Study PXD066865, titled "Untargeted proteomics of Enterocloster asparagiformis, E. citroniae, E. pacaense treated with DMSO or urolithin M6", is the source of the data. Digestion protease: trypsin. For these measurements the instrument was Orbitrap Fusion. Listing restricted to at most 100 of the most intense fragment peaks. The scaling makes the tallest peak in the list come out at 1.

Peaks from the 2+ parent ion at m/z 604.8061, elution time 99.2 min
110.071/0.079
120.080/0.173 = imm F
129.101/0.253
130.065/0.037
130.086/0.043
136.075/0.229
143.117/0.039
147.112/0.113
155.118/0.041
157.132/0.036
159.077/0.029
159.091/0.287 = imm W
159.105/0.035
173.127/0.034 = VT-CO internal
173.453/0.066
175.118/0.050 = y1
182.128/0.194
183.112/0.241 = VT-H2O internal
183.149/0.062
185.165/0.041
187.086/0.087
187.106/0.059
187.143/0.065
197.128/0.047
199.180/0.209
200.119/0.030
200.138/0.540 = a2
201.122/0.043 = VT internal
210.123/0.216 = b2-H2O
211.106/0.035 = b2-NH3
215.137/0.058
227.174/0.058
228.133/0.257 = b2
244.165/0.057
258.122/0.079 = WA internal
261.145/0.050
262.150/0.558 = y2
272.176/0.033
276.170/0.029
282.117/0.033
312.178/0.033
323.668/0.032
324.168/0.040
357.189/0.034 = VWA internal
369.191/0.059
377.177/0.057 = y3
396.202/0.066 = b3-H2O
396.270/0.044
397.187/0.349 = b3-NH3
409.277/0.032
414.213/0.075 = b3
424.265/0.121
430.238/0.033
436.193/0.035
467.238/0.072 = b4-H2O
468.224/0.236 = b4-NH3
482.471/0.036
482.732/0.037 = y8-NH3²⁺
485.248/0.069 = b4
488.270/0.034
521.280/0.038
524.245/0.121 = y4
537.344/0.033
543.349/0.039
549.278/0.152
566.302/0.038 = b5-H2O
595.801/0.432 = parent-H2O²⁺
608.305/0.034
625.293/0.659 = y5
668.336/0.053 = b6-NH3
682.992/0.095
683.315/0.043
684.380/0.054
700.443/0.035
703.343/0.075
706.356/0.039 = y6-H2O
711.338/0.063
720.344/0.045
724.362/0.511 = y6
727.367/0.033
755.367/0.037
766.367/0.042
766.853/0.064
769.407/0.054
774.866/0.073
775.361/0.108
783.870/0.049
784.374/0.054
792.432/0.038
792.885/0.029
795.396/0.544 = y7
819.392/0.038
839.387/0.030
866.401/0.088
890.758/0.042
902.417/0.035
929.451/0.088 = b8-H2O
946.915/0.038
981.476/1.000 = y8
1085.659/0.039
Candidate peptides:
1. QVWAVTFDSR (prob. 0.99)
Modifications: none; Mass error: -0.8 ppm; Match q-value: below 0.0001; Protein: TIGR00268 family protein (CLOSTASPAR_05202, C0D7F5); Position in protein: 65-74; Precursor neutral mass: 1207.598 Da; Order not fixed by the main ion series: Q1-V2